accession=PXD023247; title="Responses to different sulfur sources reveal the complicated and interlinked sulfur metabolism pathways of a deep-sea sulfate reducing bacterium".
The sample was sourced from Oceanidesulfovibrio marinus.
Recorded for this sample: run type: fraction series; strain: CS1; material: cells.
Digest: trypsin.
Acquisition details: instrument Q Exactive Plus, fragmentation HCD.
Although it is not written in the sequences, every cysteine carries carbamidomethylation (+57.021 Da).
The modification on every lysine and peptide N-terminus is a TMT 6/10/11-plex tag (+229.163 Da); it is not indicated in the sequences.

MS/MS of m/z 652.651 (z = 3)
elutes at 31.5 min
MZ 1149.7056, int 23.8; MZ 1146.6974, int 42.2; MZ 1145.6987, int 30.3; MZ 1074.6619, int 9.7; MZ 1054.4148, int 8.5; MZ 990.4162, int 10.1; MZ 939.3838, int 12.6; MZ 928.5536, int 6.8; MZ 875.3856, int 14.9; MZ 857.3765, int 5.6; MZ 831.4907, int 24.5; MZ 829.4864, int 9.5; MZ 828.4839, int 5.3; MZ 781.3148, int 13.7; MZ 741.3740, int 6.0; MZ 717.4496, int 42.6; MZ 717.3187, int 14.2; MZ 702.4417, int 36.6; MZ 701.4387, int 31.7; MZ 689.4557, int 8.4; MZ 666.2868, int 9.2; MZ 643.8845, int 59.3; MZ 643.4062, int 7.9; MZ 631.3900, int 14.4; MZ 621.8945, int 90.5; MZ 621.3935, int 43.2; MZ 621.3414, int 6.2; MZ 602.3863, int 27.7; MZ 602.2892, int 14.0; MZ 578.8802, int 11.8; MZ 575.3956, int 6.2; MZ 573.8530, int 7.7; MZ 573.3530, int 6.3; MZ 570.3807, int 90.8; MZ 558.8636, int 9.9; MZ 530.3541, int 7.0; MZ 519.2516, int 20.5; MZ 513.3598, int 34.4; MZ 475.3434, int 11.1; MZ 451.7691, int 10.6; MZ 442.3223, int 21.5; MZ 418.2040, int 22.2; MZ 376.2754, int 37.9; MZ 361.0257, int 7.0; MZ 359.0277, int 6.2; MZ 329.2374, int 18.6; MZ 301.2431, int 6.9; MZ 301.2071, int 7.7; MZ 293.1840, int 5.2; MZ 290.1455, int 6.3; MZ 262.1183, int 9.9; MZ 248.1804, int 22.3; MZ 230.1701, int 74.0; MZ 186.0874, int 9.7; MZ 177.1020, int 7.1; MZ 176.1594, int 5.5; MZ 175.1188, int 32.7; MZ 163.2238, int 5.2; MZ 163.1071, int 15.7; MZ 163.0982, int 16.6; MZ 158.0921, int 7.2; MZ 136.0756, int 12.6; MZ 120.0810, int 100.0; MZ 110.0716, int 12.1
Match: VIAGFNADGTDM(+15.99)TGADR [high]
Calculated mass: 1954.9257 Da | Intensity explained: 46% | Bond coverage: 14 of 16 | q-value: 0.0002 | Measured neutral mass: 1954.931 Da | Order not shown by the fragments: G9-T10, G14-A15
Annotated peaks:
ion	m/z
F immonium	120.0810
b4	570.3807
tag ion	230.1701
b5	717.4496
b3	513.3598
y1	175.1188
b6	831.4907
y4	418.2040
b2	442.3223
y5	519.2516
b1	329.2374
y9-CH4SO	875.3856
y7-CH4SO	717.3187
y6-CH4SO	602.2892
y7	781.3148
y9	939.3838
y10-CH4SO	990.4162
y6	666.2868
y10	1054.4148
a5	689.4557
y1-NH3	158.0921
a1	301.2431
y2	290.1455